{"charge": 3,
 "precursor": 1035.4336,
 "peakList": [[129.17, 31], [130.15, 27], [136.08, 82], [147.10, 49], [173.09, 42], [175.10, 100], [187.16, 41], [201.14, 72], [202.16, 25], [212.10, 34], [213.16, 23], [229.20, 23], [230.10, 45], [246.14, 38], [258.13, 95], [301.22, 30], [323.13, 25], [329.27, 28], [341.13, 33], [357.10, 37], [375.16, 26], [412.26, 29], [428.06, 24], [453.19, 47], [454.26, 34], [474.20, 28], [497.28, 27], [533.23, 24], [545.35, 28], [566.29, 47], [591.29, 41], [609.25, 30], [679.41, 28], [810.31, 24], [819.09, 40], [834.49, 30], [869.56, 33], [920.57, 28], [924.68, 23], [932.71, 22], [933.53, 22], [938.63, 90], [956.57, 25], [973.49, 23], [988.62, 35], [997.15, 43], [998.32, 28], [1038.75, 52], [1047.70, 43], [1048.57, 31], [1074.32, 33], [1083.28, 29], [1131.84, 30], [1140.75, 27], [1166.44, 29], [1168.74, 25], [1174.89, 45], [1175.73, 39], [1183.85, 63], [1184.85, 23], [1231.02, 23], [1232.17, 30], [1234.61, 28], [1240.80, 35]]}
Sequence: unassigned
Neutral mass: 3103.279 Da

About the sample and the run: The sample was taken from Mus musculus. Instrument: Orbitrap Fusion Lumos. Fragment m/z values are accurate only to about 0.5.